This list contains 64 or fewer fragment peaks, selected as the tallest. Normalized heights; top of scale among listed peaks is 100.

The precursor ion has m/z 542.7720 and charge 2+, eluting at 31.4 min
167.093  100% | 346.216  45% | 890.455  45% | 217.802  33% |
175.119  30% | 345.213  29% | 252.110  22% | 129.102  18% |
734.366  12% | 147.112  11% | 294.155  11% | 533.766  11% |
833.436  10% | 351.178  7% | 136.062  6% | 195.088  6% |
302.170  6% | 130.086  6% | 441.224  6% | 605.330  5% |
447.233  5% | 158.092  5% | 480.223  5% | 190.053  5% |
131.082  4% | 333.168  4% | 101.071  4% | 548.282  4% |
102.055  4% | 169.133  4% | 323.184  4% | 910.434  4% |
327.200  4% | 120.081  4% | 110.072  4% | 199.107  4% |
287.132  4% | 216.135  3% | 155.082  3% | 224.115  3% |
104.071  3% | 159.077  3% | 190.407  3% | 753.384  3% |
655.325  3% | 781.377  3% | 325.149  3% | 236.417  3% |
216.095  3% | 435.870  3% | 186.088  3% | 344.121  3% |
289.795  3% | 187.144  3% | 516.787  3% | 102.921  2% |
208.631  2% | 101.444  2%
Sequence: H[Carbamidomethyl]GVESTLER
Confidence: 0.80
Runners-up: [Carbamidomethyl]-HGVESTLER 0.10
Localization is not certain.
Protein match: Eukaryotic translation initiation factor 4 gamma 1 (EIF4G1, Q04637); Location: 1281-1289; Neutral mass: 1083.529 Da
Matched peaks (best match): {"y1": 175.119, "y5": 605.330, "y6": 734.366, "y7": 833.436, "y8": 890.455, "b2": 252.110, "b3": 351.178, "b4": 480.223, "b7": 781.377, "b8": 910.434, "y1-NH3": 158.092, "y2-NH3": 287.132, "y5-H2O++": 294.155, "b3-H2O": 333.168, "a1": 167.093, "a2": 224.115, "a3": 323.184, "prec-H2O++": 533.766, "internal STL": 302.170, "imm. E": 102.055, "imm. H": 110.072}

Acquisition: Origin (species): Homo sapiens. UV crosslinking, oligo-dT capture, RNase A elution, acetone precipitation, urea denaturation, reduction/alkylation, Lys-C/trypsin digestion, C18 StageTip; EASY-nLC 1000, 50 cm C18 column, 100-min gradient, Q Exactive HF-X, DDA top 12 HCD, positive mode. Sample conditions: material: CD4+ T helper cells (TH0 culture); treatment: UV crosslinking; extract: oligo-dT RNA interactome capture eluate, RNase treated. Digestion enzyme: trypsin. Fragmentation by HCD.